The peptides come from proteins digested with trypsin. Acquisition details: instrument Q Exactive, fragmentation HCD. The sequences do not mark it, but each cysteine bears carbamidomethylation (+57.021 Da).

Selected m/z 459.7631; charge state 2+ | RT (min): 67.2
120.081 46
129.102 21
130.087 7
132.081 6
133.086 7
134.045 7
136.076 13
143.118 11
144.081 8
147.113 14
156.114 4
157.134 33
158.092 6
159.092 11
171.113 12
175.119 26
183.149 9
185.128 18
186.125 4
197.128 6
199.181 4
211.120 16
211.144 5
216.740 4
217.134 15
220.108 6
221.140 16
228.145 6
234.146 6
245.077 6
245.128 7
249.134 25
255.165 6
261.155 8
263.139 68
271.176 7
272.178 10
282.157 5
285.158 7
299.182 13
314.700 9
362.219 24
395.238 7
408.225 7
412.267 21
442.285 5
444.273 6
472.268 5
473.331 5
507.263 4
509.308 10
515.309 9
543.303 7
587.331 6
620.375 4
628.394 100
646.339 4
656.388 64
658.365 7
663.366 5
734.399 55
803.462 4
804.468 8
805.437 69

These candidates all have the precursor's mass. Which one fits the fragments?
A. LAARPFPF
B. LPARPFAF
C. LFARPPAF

A, i.e. LAARPFPF.

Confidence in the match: 0.99
Interpreted peaks: 120.08 = immonium F | 157.13 = a2 | 185.13 = b2 | 228.15 = internal AR | 245.13 = y2-H2O | 255.17 = b5(2+) | 263.14 = y2 | 299.18 = internal AAR | 395.24 = b4-NH3 | 412.27 = b4 | 472.27 = internal ARPF | 507.26 = y4 | 628.39 = a6 | 646.34 = y5-NH3 | 656.39 = b6 | 663.37 = y5 | 734.40 = y6 | 805.44 = y7